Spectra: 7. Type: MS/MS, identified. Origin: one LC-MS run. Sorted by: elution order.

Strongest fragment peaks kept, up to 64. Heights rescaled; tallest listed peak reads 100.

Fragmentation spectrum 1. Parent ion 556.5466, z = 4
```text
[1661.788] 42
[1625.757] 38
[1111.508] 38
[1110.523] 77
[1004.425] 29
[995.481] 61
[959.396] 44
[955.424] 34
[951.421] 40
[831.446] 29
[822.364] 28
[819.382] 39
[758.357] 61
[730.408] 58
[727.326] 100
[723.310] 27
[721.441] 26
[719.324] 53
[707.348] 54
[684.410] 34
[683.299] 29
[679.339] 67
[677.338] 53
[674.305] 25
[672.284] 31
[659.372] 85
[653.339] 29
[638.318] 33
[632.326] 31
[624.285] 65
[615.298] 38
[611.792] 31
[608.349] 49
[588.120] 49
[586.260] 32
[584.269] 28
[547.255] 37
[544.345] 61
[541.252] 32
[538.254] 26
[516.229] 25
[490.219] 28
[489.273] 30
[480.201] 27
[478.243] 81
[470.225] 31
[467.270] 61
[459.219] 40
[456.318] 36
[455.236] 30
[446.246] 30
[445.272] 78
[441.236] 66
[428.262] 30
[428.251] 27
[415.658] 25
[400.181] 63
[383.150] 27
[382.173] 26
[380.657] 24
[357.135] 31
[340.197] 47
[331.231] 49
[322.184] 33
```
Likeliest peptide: IIKTQHPDKEDSTADVNIAK
Posterior probability: 99%
Elemental formula: C95H159N27O34
Bonds covered: 10 of 19
Ion assignments:
```text
[1661.788] 42 (b15-H2O)
[1625.757] 38 (unassigned)
[1111.508] 38 (unassigned)
[1110.523] 77 (unassigned)
[1004.425] 29 (unassigned)
[995.481] 61 (unassigned)
[959.396] 44 (unassigned)
[955.424] 34 (unassigned)
[951.421] 40 (unassigned)
[831.446] 29 (y8)
[822.364] 28 (unassigned)
[819.382] 39 (unassigned)
[758.357] 61 (unassigned)
[730.408] 58 (y7)
[727.326] 100 (unassigned)
[723.310] 27 (unassigned)
[721.441] 26 (b6)
[719.324] 53 (unassigned)
[707.348] 54 (unassigned)
[684.410] 34 (unassigned)
[683.299] 29 (unassigned)
[679.339] 67 (unassigned)
[677.338] 53 (unassigned)
[674.305] 25 (unassigned)
[672.284] 31 (int. PDKEDS)
[659.372] 85 (y6)
[653.339] 29 (b11++)
[638.318] 33 (unassigned)
[632.326] 31 (unassigned)
[624.285] 65 (unassigned)
[615.298] 38 (unassigned)
[611.792] 31 (unassigned)
[608.349] 49 (unassigned)
[588.120] 49 (unassigned)
[586.260] 32 (unassigned)
[584.269] 28 (unassigned)
[547.255] 37 (unassigned)
[544.345] 61 (y5)
[541.252] 32 (unassigned)
[538.254] 26 (unassigned)
[516.229] 25 (unassigned)
[490.219] 28 (unassigned)
[489.273] 30 (unassigned)
[480.201] 27 (unassigned)
[478.243] 81 (int. HPDK)
[470.225] 31 (int. PDKE)
[467.270] 61 (b8++)
[459.219] 40 (unassigned)
[456.318] 36 (b4)
[455.236] 30 (unassigned)
[446.246] 30 (unassigned)
[445.272] 78 (y4)
[441.236] 66 (unassigned)
[428.262] 30 (unassigned)
[428.251] 27 (y4-NH3)
[415.658] 25 (unassigned)
[400.181] 63 (int. ADVN)
[383.150] 27 (unassigned)
[382.173] 26 (unassigned)
[380.657] 24 (unassigned)
[357.135] 31 (unassigned)
[340.197] 47 (unassigned)
[331.231] 49 (y3)
[322.184] 33 (unassigned)
```

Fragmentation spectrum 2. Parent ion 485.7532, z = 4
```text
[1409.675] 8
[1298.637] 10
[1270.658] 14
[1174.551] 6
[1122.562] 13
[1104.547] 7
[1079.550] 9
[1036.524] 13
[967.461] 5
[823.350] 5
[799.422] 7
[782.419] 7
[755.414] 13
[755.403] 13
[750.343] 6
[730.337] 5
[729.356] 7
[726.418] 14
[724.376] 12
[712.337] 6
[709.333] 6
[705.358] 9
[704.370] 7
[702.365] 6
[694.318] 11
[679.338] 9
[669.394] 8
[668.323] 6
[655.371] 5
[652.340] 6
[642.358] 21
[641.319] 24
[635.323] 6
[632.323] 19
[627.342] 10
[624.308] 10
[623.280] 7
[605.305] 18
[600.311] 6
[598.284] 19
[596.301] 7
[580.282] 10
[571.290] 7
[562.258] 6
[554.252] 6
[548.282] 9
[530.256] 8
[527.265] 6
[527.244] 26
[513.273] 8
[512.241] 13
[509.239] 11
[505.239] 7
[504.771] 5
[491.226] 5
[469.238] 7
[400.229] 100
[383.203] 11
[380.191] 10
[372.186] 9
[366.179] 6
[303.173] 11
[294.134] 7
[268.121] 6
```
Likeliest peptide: NKENRIPNSSSAEIPQR
Posterior probability: 90%
Elemental formula: C79H134N28O29
Bonds covered: 5 of 16
Ion assignments:
```text
[1409.675] 8 (b13-H2O)
[1298.637] 10 (b12)
[1270.658] 14 (unassigned)
[1174.551] 6 (unassigned)
[1122.562] 13 (b10-H2O)
[1104.547] 7 (unassigned)
[1079.550] 9 (unassigned)
[1036.524] 13 (b9-NH3)
[967.461] 5 (unassigned)
[823.350] 5 (unassigned)
[799.422] 7 (unassigned)
[782.419] 7 (y7-H2O)
[755.414] 13 (b6)
[755.403] 13 (unassigned)
[750.343] 6 (unassigned)
[730.337] 5 (unassigned)
[729.356] 7 (unassigned)
[726.418] 14 (unassigned)
[724.376] 12 (unassigned)
[712.337] 6 (unassigned)
[709.333] 6 (unassigned)
[705.358] 9 (unassigned)
[704.370] 7 (unassigned)
[702.365] 6 (unassigned)
[694.318] 11 (unassigned)
[679.338] 9 (unassigned)
[669.394] 8 (unassigned)
[668.323] 6 (unassigned)
[655.371] 5 (unassigned)
[652.340] 6 (unassigned)
[642.358] 21 (y5)
[641.319] 24 (unassigned)
[635.323] 6 (unassigned)
[632.323] 19 (unassigned)
[627.342] 10 (unassigned)
[624.308] 10 (unassigned)
[623.280] 7 (unassigned)
[605.305] 18 (b11-H2O++)
[600.311] 6 (unassigned)
[598.284] 19 (unassigned)
[596.301] 7 (unassigned)
[580.282] 10 (unassigned)
[571.290] 7 (unassigned)
[562.258] 6 (unassigned)
[554.252] 6 (unassigned)
[548.282] 9 (unassigned)
[530.256] 8 (unassigned)
[527.265] 6 (unassigned)
[527.244] 26 (unassigned)
[513.273] 8 (int. ENRI)
[512.241] 13 (unassigned)
[509.239] 11 (unassigned)
[505.239] 7 (unassigned)
[504.771] 5 (unassigned)
[491.226] 5 (unassigned)
[469.238] 7 (unassigned)
[400.229] 100 (y3)
[383.203] 11 (y3-NH3)
[380.191] 10 (unassigned)
[372.186] 9 (b3)
[366.179] 6 (unassigned)
[303.173] 11 (y2)
[294.134] 7 (unassigned)
[268.121] 6 (unassigned)
```

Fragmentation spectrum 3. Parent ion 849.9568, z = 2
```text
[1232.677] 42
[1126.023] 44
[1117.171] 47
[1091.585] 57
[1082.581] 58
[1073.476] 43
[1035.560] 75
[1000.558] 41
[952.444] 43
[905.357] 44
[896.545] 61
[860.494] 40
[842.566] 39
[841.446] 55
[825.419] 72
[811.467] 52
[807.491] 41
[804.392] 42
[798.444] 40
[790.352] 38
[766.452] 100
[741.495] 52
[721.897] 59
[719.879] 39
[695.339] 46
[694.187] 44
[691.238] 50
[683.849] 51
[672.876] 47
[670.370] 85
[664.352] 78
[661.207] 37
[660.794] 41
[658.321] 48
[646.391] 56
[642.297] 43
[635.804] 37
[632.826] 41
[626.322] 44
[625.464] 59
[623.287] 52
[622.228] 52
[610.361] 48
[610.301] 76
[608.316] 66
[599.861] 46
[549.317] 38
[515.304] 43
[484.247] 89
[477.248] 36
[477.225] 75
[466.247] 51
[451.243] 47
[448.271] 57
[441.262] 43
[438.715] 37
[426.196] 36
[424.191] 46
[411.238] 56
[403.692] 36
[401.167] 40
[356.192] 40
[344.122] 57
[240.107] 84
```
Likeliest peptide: NDKHLTNVLDTISTK
Posterior probability: 90%
Elemental formula: C72H123N21O26
Bonds covered: 4 of 14
Ion assignments:
```text
[1232.677] 42 (unassigned)
[1126.023] 44 (unassigned)
[1117.171] 47 (unassigned)
[1091.585] 57 (y10)
[1082.581] 58 (unassigned)
[1073.476] 43 (unassigned)
[1035.560] 75 (b9)
[1000.558] 41 (unassigned)
[952.444] 43 (unassigned)
[905.357] 44 (unassigned)
[896.545] 61 (unassigned)
[860.494] 40 (unassigned)
[842.566] 39 (unassigned)
[841.446] 55 (prec-NH3++)
[825.419] 72 (unassigned)
[811.467] 52 (unassigned)
[807.491] 41 (unassigned)
[804.392] 42 (unassigned)
[798.444] 40 (unassigned)
[790.352] 38 (unassigned)
[766.452] 100 (unassigned)
[741.495] 52 (unassigned)
[721.897] 59 (unassigned)
[719.879] 39 (unassigned)
[695.339] 46 (unassigned)
[694.187] 44 (unassigned)
[691.238] 50 (unassigned)
[683.849] 51 (unassigned)
[672.876] 47 (unassigned)
[670.370] 85 (unassigned)
[664.352] 78 (y6)
[661.207] 37 (unassigned)
[660.794] 41 (unassigned)
[658.321] 48 (unassigned)
[646.391] 56 (unassigned)
[642.297] 43 (unassigned)
[635.804] 37 (unassigned)
[632.826] 41 (unassigned)
[626.322] 44 (b11++)
[625.464] 59 (unassigned)
[623.287] 52 (unassigned)
[622.228] 52 (unassigned)
[610.361] 48 (unassigned)
[610.301] 76 (unassigned)
[608.316] 66 (b5)
[599.861] 46 (unassigned)
[549.317] 38 (y5)
[515.304] 43 (unassigned)
[484.247] 89 (unassigned)
[477.248] 36 (unassigned)
[477.225] 75 (b4-H2O)
[466.247] 51 (unassigned)
[451.243] 47 (unassigned)
[448.271] 57 (y4)
[441.262] 43 (unassigned)
[438.715] 37 (unassigned)
[426.196] 36 (unassigned)
[424.191] 46 (unassigned)
[411.238] 56 (unassigned)
[403.692] 36 (b7-NH3++)
[401.167] 40 (unassigned)
[356.192] 40 (unassigned)
[344.122] 57 (unassigned)
[240.107] 84 (unassigned)
```

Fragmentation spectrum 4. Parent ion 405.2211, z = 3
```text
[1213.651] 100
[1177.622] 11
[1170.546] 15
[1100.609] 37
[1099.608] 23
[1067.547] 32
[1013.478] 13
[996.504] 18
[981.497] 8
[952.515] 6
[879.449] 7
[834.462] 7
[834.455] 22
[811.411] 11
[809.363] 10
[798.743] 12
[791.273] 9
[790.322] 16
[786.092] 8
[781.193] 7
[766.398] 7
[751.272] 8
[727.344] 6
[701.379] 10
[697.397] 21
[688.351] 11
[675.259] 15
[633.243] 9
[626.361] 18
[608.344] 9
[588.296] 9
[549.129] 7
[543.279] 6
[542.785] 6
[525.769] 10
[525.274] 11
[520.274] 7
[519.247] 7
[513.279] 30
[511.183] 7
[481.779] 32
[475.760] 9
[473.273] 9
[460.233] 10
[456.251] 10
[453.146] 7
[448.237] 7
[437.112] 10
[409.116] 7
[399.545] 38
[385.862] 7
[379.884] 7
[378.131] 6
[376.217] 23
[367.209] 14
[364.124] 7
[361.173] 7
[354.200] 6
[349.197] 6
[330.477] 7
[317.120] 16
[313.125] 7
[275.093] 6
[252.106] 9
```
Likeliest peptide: NHKHALHGTAK
Posterior probability: 99%
Elemental formula: C52H84N20O14
Bonds covered: 10 of 10
Ion assignments:
```text
[1213.651] 100 (prec)
[1177.622] 11 (unassigned)
[1170.546] 15 (unassigned)
[1100.609] 37 (unassigned)
[1099.608] 23 (y10)
[1067.547] 32 (b10)
[1013.478] 13 (unassigned)
[996.504] 18 (b9)
[981.497] 8 (unassigned)
[952.515] 6 (unassigned)
[879.449] 7 (unassigned)
[834.462] 7 (unassigned)
[834.455] 22 (y8)
[811.411] 11 (unassigned)
[809.363] 10 (unassigned)
[798.743] 12 (unassigned)
[791.273] 9 (unassigned)
[790.322] 16 (unassigned)
[786.092] 8 (unassigned)
[781.193] 7 (unassigned)
[766.398] 7 (unassigned)
[751.272] 8 (unassigned)
[727.344] 6 (unassigned)
[701.379] 10 (b6)
[697.397] 21 (y7)
[688.351] 11 (unassigned)
[675.259] 15 (unassigned)
[633.243] 9 (unassigned)
[626.361] 18 (y6)
[608.344] 9 (y6-H2O)
[588.296] 9 (b5)
[549.129] 7 (unassigned)
[543.279] 6 (unassigned)
[542.785] 6 (unassigned)
[525.769] 10 (b10-NH3++)
[525.274] 11 (b10-H2O++)
[520.274] 7 (unassigned)
[519.247] 7 (unassigned)
[513.279] 30 (y5)
[511.183] 7 (unassigned)
[481.779] 32 (y9++)
[475.760] 9 (unassigned)
[473.273] 9 (y9-NH3++)
[460.233] 10 (unassigned)
[456.251] 10 (unassigned)
[453.146] 7 (unassigned)
[448.237] 7 (b8++)
[437.112] 10 (unassigned)
[409.116] 7 (unassigned)
[399.545] 38 (prec-NH3+++)
[385.862] 7 (unassigned)
[379.884] 7 (unassigned)
[378.131] 6 (unassigned)
[376.217] 23 (y4)
[367.209] 14 (y10+++)
[364.124] 7 (unassigned)
[361.173] 7 (unassigned)
[354.200] 6 (unassigned)
[349.197] 6 (y7++)
[330.477] 7 (unassigned)
[317.120] 16 (unassigned)
[313.125] 7 (unassigned)
[275.093] 6 (unassigned)
[252.106] 9 (b2)
```

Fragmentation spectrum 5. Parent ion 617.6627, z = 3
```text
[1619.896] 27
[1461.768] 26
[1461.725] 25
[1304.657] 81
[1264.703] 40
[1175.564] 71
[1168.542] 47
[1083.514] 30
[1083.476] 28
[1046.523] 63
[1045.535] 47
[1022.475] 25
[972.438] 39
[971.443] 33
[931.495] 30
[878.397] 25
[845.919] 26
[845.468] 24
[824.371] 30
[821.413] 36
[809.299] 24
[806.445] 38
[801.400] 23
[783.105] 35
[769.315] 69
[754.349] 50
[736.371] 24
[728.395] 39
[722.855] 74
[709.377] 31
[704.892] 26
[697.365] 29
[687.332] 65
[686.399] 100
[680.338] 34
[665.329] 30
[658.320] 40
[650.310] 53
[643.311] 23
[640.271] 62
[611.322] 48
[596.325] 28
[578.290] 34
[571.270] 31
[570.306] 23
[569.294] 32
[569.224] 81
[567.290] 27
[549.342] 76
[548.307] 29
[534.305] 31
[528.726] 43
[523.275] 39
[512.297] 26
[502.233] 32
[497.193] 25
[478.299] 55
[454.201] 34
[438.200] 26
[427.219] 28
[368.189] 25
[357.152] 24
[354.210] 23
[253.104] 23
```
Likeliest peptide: KFLSSLEDSSAHAAFLK
Posterior probability: 90%
Elemental formula: C84H131N21O26
Bonds covered: 7 of 16
Ion assignments:
```text
[1619.896] 27 (unassigned)
[1461.768] 26 (unassigned)
[1461.725] 25 (unassigned)
[1304.657] 81 (unassigned)
[1264.703] 40 (unassigned)
[1175.564] 71 (y11)
[1168.542] 47 (unassigned)
[1083.514] 30 (unassigned)
[1083.476] 28 (unassigned)
[1046.523] 63 (y10)
[1045.535] 47 (unassigned)
[1022.475] 25 (unassigned)
[972.438] 39 (unassigned)
[971.443] 33 (unassigned)
[931.495] 30 (y9)
[878.397] 25 (unassigned)
[845.919] 26 (unassigned)
[845.468] 24 (unassigned)
[824.371] 30 (unassigned)
[821.413] 36 (unassigned)
[809.299] 24 (unassigned)
[806.445] 38 (unassigned)
[801.400] 23 (unassigned)
[783.105] 35 (unassigned)
[769.315] 69 (unassigned)
[754.349] 50 (unassigned)
[736.371] 24 (unassigned)
[728.395] 39 (unassigned)
[722.855] 74 (b14++)
[709.377] 31 (unassigned)
[704.892] 26 (unassigned)
[697.365] 29 (unassigned)
[687.332] 65 (b13++)
[686.399] 100 (y6)
[680.338] 34 (unassigned)
[665.329] 30 (unassigned)
[658.320] 40 (unassigned)
[650.310] 53 (unassigned)
[643.311] 23 (b12-NH3++)
[640.271] 62 (unassigned)
[611.322] 48 (unassigned)
[596.325] 28 (unassigned)
[578.290] 34 (unassigned)
[571.270] 31 (unassigned)
[570.306] 23 (unassigned)
[569.294] 32 (unassigned)
[569.224] 81 (unassigned)
[567.290] 27 (unassigned)
[549.342] 76 (y5)
[548.307] 29 (unassigned)
[534.305] 31 (unassigned)
[528.726] 43 (unassigned)
[523.275] 39 (unassigned)
[512.297] 26 (unassigned)
[502.233] 32 (unassigned)
[497.193] 25 (unassigned)
[478.299] 55 (y4)
[454.201] 34 (unassigned)
[438.200] 26 (unassigned)
[427.219] 28 (unassigned)
[368.189] 25 (unassigned)
[357.152] 24 (unassigned)
[354.210] 23 (unassigned)
[253.104] 23 (unassigned)
```

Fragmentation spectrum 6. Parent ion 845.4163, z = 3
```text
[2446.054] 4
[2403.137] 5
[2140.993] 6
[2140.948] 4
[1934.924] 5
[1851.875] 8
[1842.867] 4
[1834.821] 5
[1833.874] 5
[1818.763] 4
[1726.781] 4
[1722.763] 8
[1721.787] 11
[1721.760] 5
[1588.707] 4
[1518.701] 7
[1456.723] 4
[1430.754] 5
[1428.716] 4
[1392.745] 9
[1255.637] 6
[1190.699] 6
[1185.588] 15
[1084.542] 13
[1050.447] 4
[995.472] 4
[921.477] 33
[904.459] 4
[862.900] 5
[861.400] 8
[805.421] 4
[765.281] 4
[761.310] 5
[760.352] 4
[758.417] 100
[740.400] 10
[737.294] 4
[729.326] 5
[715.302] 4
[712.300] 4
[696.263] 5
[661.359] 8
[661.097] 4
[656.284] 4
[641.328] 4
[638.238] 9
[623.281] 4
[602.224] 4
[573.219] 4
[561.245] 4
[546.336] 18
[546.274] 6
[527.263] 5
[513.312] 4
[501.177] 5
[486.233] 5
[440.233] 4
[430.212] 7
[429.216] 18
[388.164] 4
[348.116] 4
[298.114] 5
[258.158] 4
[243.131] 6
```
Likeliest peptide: LEWVASISGGVSYTYYPDSVKGR
Posterior probability: 90%
Elemental formula: C116H172N28O36
Bonds covered: 8 of 22
Ion assignments:
```text
[2446.054] 4 (unassigned)
[2403.137] 5 (y22-H2O)
[2140.993] 6 (unassigned)
[2140.948] 4 (unassigned)
[1934.924] 5 (unassigned)
[1851.875] 8 (unassigned)
[1842.867] 4 (unassigned)
[1834.821] 5 (unassigned)
[1833.874] 5 (unassigned)
[1818.763] 4 (unassigned)
[1726.781] 4 (unassigned)
[1722.763] 8 (unassigned)
[1721.787] 11 (unassigned)
[1721.760] 5 (unassigned)
[1588.707] 4 (unassigned)
[1518.701] 7 (unassigned)
[1456.723] 4 (unassigned)
[1430.754] 5 (unassigned)
[1428.716] 4 (unassigned)
[1392.745] 9 (unassigned)
[1255.637] 6 (unassigned)
[1190.699] 6 (unassigned)
[1185.588] 15 (y10)
[1084.542] 13 (y9)
[1050.447] 4 (unassigned)
[995.472] 4 (y19-NH3++)
[921.477] 33 (y8)
[904.459] 4 (y8-NH3)
[862.900] 5 (unassigned)
[861.400] 8 (unassigned)
[805.421] 4 (unassigned)
[765.281] 4 (unassigned)
[761.310] 5 (unassigned)
[760.352] 4 (unassigned)
[758.417] 100 (y7)
[740.400] 10 (y7-H2O)
[737.294] 4 (unassigned)
[729.326] 5 (unassigned)
[715.302] 4 (unassigned)
[712.300] 4 (unassigned)
[696.263] 5 (unassigned)
[661.359] 8 (y6)
[661.097] 4 (unassigned)
[656.284] 4 (unassigned)
[641.328] 4 (unassigned)
[638.238] 9 (unassigned)
[623.281] 4 (unassigned)
[602.224] 4 (unassigned)
[573.219] 4 (unassigned)
[561.245] 4 (unassigned)
[546.336] 18 (y5)
[546.274] 6 (unassigned)
[527.263] 5 (unassigned)
[513.312] 4 (unassigned)
[501.177] 5 (unassigned)
[486.233] 5 (int. EWVA)
[440.233] 4 (unassigned)
[430.212] 7 (unassigned)
[429.216] 18 (b3)
[388.164] 4 (unassigned)
[348.116] 4 (unassigned)
[298.114] 5 (unassigned)
[258.158] 4 (unassigned)
[243.131] 6 (b2)
```

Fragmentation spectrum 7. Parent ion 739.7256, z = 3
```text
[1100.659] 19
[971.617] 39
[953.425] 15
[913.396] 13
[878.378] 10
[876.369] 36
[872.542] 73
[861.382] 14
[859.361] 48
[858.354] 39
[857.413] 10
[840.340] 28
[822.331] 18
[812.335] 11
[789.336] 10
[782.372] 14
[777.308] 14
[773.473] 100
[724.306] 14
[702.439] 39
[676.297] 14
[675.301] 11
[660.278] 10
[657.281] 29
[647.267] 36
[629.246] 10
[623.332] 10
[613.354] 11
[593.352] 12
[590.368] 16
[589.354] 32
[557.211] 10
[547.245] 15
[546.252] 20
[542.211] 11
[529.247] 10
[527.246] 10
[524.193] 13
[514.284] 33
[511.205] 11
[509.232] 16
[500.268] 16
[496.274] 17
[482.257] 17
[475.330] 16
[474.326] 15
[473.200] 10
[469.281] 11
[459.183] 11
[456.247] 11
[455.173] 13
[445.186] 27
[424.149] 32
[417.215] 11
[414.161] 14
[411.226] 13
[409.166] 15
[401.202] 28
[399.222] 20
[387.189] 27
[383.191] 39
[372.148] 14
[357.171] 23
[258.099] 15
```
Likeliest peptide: TQSTQENSLQEVVAIDTLLK
Posterior probability: 99%
Elemental formula: C94H161N25O36
Bonds covered: 11 of 19
Ion assignments:
```text
[1100.659] 19 (y10)
[971.617] 39 (y9)
[953.425] 15 (unassigned)
[913.396] 13 (unassigned)
[878.378] 10 (unassigned)
[876.369] 36 (b8)
[872.542] 73 (y8)
[861.382] 14 (unassigned)
[859.361] 48 (unassigned)
[858.354] 39 (b8-H2O)
[857.413] 10 (unassigned)
[840.340] 28 (unassigned)
[822.331] 18 (unassigned)
[812.335] 11 (unassigned)
[789.336] 10 (b7)
[782.372] 14 (unassigned)
[777.308] 14 (unassigned)
[773.473] 100 (y7)
[724.306] 14 (unassigned)
[702.439] 39 (y6)
[676.297] 14 (unassigned)
[675.301] 11 (b6)
[660.278] 10 (unassigned)
[657.281] 29 (b6-H2O)
[647.267] 36 (unassigned)
[629.246] 10 (unassigned)
[623.332] 10 (unassigned)
[613.354] 11 (unassigned)
[593.352] 12 (unassigned)
[590.368] 16 (unassigned)
[589.354] 32 (y5)
[557.211] 10 (unassigned)
[547.245] 15 (unassigned)
[546.252] 20 (b5)
[542.211] 11 (unassigned)
[529.247] 10 (unassigned)
[527.246] 10 (unassigned)
[524.193] 13 (unassigned)
[514.284] 33 (unassigned)
[511.205] 11 (unassigned)
[509.232] 16 (unassigned)
[500.268] 16 (unassigned)
[496.274] 17 (unassigned)
[482.257] 17 (unassigned)
[475.330] 16 (unassigned)
[474.326] 15 (y4)
[473.200] 10 (int. TQEN)
[469.281] 11 (unassigned)
[459.183] 11 (int. QENS)
[456.247] 11 (int. QEVV)
[455.173] 13 (unassigned)
[445.186] 27 (unassigned)
[424.149] 32 (unassigned)
[417.215] 11 (unassigned)
[414.161] 14 (unassigned)
[411.226] 13 (unassigned)
[409.166] 15 (unassigned)
[401.202] 28 (int. AIDT)
[399.222] 20 (int. EVVA)
[387.189] 27 (unassigned)
[383.191] 39 (unassigned)
[372.148] 14 (int. QEN)
[357.171] 23 (unassigned)
[258.099] 15 (unassigned)
```

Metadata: Organism: Saccharomyces cerevisiae. Sample details: genotype: wild type; method: TiO2 phospho enrichment, timsTOF Flex ddaPASEF. The proteins underwent trypsin digestion.